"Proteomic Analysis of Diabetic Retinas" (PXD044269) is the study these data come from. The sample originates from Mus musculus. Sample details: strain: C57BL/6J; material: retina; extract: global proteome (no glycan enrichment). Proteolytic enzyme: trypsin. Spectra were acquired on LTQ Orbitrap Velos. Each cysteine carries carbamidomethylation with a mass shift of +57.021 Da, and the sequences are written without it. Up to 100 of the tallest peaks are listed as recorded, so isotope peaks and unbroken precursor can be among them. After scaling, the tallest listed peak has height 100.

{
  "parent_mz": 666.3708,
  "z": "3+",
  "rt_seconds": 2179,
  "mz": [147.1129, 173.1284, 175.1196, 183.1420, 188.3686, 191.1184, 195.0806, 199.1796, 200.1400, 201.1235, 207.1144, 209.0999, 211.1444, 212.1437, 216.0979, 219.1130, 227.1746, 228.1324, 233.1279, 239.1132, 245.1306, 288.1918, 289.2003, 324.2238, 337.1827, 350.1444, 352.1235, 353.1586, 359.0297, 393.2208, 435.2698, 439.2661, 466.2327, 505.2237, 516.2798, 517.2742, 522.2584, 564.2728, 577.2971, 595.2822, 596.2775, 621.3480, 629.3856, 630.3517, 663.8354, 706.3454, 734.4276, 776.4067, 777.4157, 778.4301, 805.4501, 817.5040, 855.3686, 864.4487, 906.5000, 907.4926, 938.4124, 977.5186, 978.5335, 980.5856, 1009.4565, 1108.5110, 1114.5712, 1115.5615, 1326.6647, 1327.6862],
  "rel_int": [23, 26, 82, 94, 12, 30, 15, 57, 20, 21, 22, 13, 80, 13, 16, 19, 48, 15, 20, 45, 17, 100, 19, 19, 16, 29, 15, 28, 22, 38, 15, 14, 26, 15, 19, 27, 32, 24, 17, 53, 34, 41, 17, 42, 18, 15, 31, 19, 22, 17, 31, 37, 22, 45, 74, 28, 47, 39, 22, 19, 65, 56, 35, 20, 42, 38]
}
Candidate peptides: {"LSFPLLPDHATALVEAFR": "highly likely, 90%"}
Theoretical neutral mass: 1996.0782 Da
Precursor mass error: +6.2 ppm
Source protein: Serine/threonine-protein phosphatase with EF-hands 2 (Ppef2, O35385)
Position in protein: 119-136
Organism: Mus musculus
Explained peaks: 175.1196 y1+; 393.2208 y3+; 522.2584 y4+; 734.4276 y6+; 805.4501 y7+; 906.5000 y8+; 977.5186 y9+; 1114.5712 y10+; 1326.6647 y12+; 663.8354 y12++; 201.1235 b2+; 173.1284 a2+